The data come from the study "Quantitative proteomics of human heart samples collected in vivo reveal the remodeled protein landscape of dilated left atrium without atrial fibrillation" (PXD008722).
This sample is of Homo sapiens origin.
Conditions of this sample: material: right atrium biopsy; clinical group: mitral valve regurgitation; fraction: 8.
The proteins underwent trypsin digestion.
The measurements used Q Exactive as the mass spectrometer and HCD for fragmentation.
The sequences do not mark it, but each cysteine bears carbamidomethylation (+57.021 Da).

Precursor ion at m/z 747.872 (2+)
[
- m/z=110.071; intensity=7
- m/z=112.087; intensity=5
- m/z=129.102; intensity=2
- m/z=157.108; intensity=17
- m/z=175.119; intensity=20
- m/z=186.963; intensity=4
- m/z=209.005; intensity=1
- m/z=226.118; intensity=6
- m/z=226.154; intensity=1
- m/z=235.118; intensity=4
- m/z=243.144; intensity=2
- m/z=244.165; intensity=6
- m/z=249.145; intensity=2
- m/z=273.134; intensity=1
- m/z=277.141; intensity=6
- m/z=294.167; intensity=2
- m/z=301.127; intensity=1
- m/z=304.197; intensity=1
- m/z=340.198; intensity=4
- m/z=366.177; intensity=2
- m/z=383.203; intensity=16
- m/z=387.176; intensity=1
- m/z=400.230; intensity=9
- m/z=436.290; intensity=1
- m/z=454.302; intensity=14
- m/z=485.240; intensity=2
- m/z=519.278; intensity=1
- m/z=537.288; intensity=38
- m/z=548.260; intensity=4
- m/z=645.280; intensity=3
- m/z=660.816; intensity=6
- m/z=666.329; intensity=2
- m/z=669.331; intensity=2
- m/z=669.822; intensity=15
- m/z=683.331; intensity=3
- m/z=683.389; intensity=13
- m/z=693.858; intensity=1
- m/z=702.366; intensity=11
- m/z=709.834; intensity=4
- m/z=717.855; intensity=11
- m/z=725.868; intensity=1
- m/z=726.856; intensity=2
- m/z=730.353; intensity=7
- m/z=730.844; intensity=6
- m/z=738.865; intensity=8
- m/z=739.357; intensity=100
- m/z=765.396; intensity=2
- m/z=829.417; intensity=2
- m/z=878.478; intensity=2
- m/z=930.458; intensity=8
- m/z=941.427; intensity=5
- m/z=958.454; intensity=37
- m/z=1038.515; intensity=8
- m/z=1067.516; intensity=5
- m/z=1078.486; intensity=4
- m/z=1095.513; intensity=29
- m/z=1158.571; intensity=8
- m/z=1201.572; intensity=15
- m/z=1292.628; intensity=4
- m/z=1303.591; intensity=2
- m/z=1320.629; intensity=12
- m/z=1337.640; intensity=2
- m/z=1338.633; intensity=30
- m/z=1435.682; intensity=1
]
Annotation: 110.07 (H immonium), 112.09 (R-NH3 immonium), 157.11 (y1-H2O+), 175.12 (y1+), 226.12 (PQ internal), 235.12 (HP internal), 273.13 (HY-CO internal), 277.14 (b2-NH3+), 294.17 (b2+), 301.13 (HY internal), 366.18 (VEH internal), 383.20 (y6++), 400.23 (y3+), 519.28 (y4-H2O+), 537.29 (y4+), 548.26 (b8++), 660.82 (b10++), 666.33 (y5+), 669.82 (y10++), 738.87 (precursor-H2O++), 739.36 (precursor-NH3++), 765.40 (y6+), 829.42 (b6+), 878.48 (y7+), 930.46 (a7+), 941.43 (b7-NH3+), 958.45 (b7+), 1038.52 (y8+), 1067.52 (a8+), 1078.49 (b8-NH3+), 1095.51 (b8+), 1201.57 (y9+), 1292.63 (a10+), 1303.59 (b10-NH3+), 1320.63 (b10+), 1338.63 (y10+)
Possible identities:
1. RHYCLVEHPQR 99%
Share of listed intensity explained: 79% | Cleavages seen: 9 of 10 | Taxon: Homo sapiens | Order not shown by the fragments: P9-Q10